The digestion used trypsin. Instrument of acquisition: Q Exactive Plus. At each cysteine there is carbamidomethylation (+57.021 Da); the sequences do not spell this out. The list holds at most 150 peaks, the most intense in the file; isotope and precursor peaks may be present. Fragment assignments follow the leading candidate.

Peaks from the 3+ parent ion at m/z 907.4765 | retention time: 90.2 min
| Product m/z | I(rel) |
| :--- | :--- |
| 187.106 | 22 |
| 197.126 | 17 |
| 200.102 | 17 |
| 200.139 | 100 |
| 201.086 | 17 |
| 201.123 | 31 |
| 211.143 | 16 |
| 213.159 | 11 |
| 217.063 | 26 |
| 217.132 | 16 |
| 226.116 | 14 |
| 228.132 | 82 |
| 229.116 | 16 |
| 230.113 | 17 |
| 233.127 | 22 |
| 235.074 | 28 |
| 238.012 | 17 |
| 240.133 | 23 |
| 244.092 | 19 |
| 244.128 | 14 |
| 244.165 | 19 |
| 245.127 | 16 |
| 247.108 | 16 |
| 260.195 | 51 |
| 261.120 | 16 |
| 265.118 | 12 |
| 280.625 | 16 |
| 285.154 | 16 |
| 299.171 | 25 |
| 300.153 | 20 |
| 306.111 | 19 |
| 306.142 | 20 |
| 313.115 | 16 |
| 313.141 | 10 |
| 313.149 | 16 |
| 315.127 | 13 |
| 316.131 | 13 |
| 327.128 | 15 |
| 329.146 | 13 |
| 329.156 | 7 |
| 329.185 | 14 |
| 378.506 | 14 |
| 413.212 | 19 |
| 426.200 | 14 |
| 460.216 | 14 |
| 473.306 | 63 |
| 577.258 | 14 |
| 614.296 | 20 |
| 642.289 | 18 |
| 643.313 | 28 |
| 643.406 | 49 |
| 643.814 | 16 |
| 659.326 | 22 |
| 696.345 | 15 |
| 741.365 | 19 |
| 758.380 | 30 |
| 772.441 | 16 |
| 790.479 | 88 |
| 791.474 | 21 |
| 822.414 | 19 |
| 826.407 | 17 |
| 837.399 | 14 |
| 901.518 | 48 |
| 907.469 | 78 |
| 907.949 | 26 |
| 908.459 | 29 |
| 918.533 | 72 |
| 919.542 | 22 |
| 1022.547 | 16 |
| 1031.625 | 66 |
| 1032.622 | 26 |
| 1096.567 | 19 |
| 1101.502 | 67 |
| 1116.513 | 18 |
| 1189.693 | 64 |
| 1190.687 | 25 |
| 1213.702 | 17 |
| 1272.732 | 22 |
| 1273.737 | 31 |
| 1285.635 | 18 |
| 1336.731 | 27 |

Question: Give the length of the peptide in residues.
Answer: The peptide is 25 residues long.

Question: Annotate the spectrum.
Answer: 260.195 y2; 473.306 y4; 643.406 y6; 790.479 y7; 918.533 y8; 1031.625 y9; 1189.693 y11; 1336.731 y12; 228.132 b2; 299.171 b3; 413.212 b4; 659.326 b6; 758.380 b7; 1101.502 b10; 1285.635 b12; 901.518 y8-NH3; 1272.732 y12-CH4SO; 1022.547 y19-H2O^2+; 642.289 b6-NH3; 741.365 b7-NH3; 200.139 a2; 907.469 precursor^3+; 201.123 internal DL-CO; 213.159 internal VL; 217.063 internal M(ox)S-H2O; 229.116 internal DL; 235.074 internal M(ox)S; 247.108 internal M(ox)V; 285.154 internal GIN; 300.153 internal DLA; 306.111 internal M(ox)SA; 919.542 y8 isotope; 1032.622 y9 isotope; 1190.687 y11 isotope; 1273.737 y12-CH4SO isotope

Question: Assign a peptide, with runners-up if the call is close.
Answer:
1. NIANM(ox)VVNNDLAVM(ox)SAIQFGINVLK	very high